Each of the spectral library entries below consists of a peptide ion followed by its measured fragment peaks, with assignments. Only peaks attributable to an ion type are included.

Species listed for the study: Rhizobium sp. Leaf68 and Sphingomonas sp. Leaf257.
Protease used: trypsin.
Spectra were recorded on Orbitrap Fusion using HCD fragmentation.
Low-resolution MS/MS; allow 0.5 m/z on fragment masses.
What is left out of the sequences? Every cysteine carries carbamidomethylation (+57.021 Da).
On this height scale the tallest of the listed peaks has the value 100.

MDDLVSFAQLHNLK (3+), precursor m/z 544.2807
[120.04,47] imm F,
[129.07,21] y1-H2O,
[130.08,25] y1-NH3,
[147.06,37] y1,
[219.09,47] a2,
[229.06,56] b2-H2O,
[246.99,37] b2,
[260.15,14] y2,
[344.11,78] b3-H2O,
[357.16,11] y3-NH3,
[362.10,71] b3,
[363.15,14] b3 iso1,
[374.24,38] y3,
[376.90,15] y6^2,
[412.27,19] y7^2,
[447.21,20] a4,
[485.91,37] y8^2,
[511.36,66] y4,
[512.28,16] y4 iso1,
[529.41,100] y9^2,
[578.89,54] y10^2,
[624.43,50] y5,
[625.37,24] y5 iso1,
[629.44,9] b11^2,
[635.46,17] y11^2,
[692.91,18] y12^2,
[735.40,19] y6-NH3,
[750.38,14] y13^2,
[752.41,38] y6,
[753.43,13] y6 iso1,
[823.43,55] y7,
[824.44,21] y7 iso1,
[970.59,49] y8,
[971.62,10] y8 iso1,
[1057.55,98] y9,
[1058.62,28] y9 iso1
Reliability: 99%

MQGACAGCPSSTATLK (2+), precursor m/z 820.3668
[129.13,6] y1-H2O,
[147.11,14] y1,
[232.01,8] a2,
[243.12,20] b2-NH3 or y2-NH3,
[260.04,58] b2,
[289.11,11] a3,
[300.17,6] b3-NH3,
[317.13,41] b3,
[343.23,8] y3-H2O,
[360.11,20] a4,
[370.06,6] b4-H2O,
[371.09,9] b4-NH3,
[388.13,20] b4,
[432.29,5] y4,
[533.27,11] y5,
[548.27,7] b5,
[619.08,9] b6,
[627.07,13] y12^2,
[691.30,10] y14^2,
[707.31,7] y7,
[745.99,17] y15-H2O^2,
[755.12,9] y15^2,
[804.45,100] y8,
[805.44,35] y8 iso1,
[811.34,13] p-H2O^2,
[836.22,5] b8,
[964.47,16] y9,
[965.50,6] y9 iso1,
[1021.55,57] y10,
[1022.50,13] y10 iso1,
[1092.56,22] y11,
[1093.52,11] y11 iso1,
[1252.52,6] y12
Reliability: 98%

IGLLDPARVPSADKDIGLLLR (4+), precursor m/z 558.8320
[143.09,13] a2,
[171.01,21] b2,
[175.11,7] y1,
[284.20,13] b3,
[288.23,3] y2,
[464.39,11] y8^2,
[514.37,5] y4,
[571.43,30] y5,
[572.37,7] y5 iso1,
[574.53,100] y16^3,
[600.89,3] y11^2,
[612.83,29] y17^3,
[650.56,33] y18^3,
[684.55,24] y6,
[685.51,5] y6 iso1,
[688.27,15] y19^3,
[707.26,62] y20^3,
[799.55,24] y7,
[800.59,7] y7 iso1,
[861.21,79] y16^2,
[918.73,27] y17^2,
[927.61,6] y8,
[975.05,10] y18^2
Reliability: 99%

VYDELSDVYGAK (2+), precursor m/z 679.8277
[129.15,5] y1-H2O,
[136.11,70] imm Y,
[147.14,6] y1,
[218.16,3] y2,
[235.16,100] a2,
[245.10,11] b2-H2O,
[263.16,22] b2,
[275.16,13] y3,
[378.16,18] b3,
[379.26,2] b3 iso1,
[438.23,18] y4,
[439.15,4] y4 iso1,
[479.18,5] a4,
[507.18,5] b4,
[537.32,15] y5,
[538.40,2] y5 iso1,
[592.26,3] a5,
[620.31,2] b5,
[652.37,12] y6,
[653.48,4] y6 iso1,
[721.43,2] y7-H2O,
[739.36,51] y7,
[740.34,7] y7 iso1,
[852.45,26] y8,
[853.55,6] y8 iso1,
[963.55,3] y9-H2O,
[981.48,19] y9,
[982.56,3] y9 iso1,
[1078.60,3] y10-H2O,
[1096.56,36] y10,
[1097.46,8] y10 iso1
Reliability: 99%

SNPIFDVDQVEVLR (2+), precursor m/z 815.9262
[120.08,13] imm F,
[175.18,19] y1,
[185.00,14] b2-NH3,
[202.06,77] b2,
[271.05,20] a3,
[282.06,10] b3-NH3,
[288.29,28] y2,
[299.16,72] b3,
[384.30,42] a4,
[387.21,33] y3,
[395.29,13] b4-NH3,
[412.18,34] b4,
[516.33,41] y4,
[517.32,6] y4 iso1,
[531.35,8] a5,
[537.14,12] y9^2,
[542.29,9] b5-NH3,
[559.30,6] b5,
[610.55,11] y10^2,
[615.37,22] y5,
[715.46,86] y12^2,
[726.54,11] y6-NH3,
[743.51,35] y6,
[756.29,6] b7-NH3,
[840.47,6] y7-H2O,
[858.52,100] y7,
[859.53,30] y7 iso1,
[957.56,56] y8,
[958.53,14] y8 iso1,
[1072.59,53] y9,
[1073.54,16] y9 iso1,
[1219.68,25] y10,
[1220.65,10] y10 iso1
Reliability: 99%

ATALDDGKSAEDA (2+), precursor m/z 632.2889
[145.10,28] a2,
[155.05,39] b2-H2O,
[173.02,31] b2,
[187.00,9] y2-H2O,
[205.10,24] y2,
[226.17,100] b3-H2O,
[244.07,16] b3,
[316.10,7] y3-H2O,
[329.18,15] a4,
[357.26,8] b4,
[472.25,6] b5,
[474.24,7] y5-H2O,
[620.25,7] y6,
[644.34,4] b7,
[677.34,18] y7,
[792.41,29] y8,
[793.34,6] y8 iso1,
[859.46,11] b9,
[889.34,8] y9-H2O,
[890.47,5] y9-H2O iso1,
[907.36,48] y9,
[908.35,11] y9 iso1,
[1020.43,18] y10,
[1021.42,4] y10 iso1,
[1059.56,5] b11,
[1091.50,11] y11
Reliability: 99%